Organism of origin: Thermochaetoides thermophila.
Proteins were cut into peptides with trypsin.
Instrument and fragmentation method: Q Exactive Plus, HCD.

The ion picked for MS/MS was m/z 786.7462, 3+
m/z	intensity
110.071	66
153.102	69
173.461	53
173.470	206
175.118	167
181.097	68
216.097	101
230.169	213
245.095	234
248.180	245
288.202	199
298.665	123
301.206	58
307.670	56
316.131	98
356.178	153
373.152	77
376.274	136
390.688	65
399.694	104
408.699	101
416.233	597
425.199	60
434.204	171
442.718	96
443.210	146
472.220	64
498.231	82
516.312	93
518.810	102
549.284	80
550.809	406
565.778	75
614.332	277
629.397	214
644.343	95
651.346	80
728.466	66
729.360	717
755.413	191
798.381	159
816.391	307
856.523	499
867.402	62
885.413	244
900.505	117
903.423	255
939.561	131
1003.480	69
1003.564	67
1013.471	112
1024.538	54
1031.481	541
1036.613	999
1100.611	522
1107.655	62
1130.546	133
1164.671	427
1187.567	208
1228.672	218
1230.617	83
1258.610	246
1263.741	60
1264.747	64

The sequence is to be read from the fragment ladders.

Precursor (3+) at m/z 786.7462: neutral mass 2357.217 Da.

y ladder as read from the C-terminus, with water plus a proton (19.018) as the base:
y1 175.118: +156.100 = R
y2 288.202: +113.084 = L/I
y4 516.312: +228.110 = a gap that could be D + L/I, or E + V, or M + P
y5 629.397: +113.085 = L/I
y6 728.466: +99.069 = V
y? 856.523: +128.057 = a gap that could be Q, or A + G
y? 1003.564: +147.041 = M(+15.99)
y? 1100.611: +97.047 = P
y? 1228.672: +128.061 = a gap that could be Q, or A + G
Step from the final y ion to the whole peptide (MH+): 1129.55 = a gap (residues unknown)

b series | from N-terminus | start H+ (1.007):
b1 301.206: +300.199 = A with the terminal +229.16
b2 416.233: +115.027 = D
b4 614.332: +198.099 = a gap that could be P + T
b5 729.360: +115.028 = D
b6 816.391: +87.031 = S
b7 903.423: +87.032 = S
b8 1031.481: +128.058 = Q
b9 1130.546: +99.065 = V
b10 1187.567: +57.021 = G
b11 1258.610: +71.043 = A

Partial sequence: (tmt)-AD[198.099]DSSQVGAPM(ox)[128.057]VL[228.110]LR. I and L are not distinguished.

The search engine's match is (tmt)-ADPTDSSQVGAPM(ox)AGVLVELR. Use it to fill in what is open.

PT weighs 198.100, for the gap of 198.099.
AG weighs 128.059, for the gap of 128.057.
VE weighs 228.111, for the gap of 228.110.
Peptide mass: 2357.210 Da (calculated).

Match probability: 0.90
Ions assigned:
y10-CH4SO 1036.613
b5 729.360
b2 416.233
b8 1031.481
y10 1100.611
y8 856.523
y12-CH4SO 1164.671
y10^2 550.809
b6 816.391
b4 614.332
b7 903.423
b11 1258.610
b7-H2O 885.413
internal PM(ox) 245.095
y12 1228.672
y5 629.397
intact tag 230.169
b10 1187.567
y2 288.202
y1 175.118
b6-H2O 798.381
b9 1130.546
y9-CH4SO 939.561
b8-H2O 1013.471
y10-CH4SO^2 518.810
internal SQ 216.097
internal APM(ox) 316.131
y4 516.312
a11 1230.617
internal GAPM(ox) 373.152
a8 1003.480
y9 1003.564
y6 728.466
internal PM(ox)AGV 472.220
y13-CH4SO iso1 1264.747
y11-CH4SO 1107.655
y13-CH4SO 1263.741
b1 301.206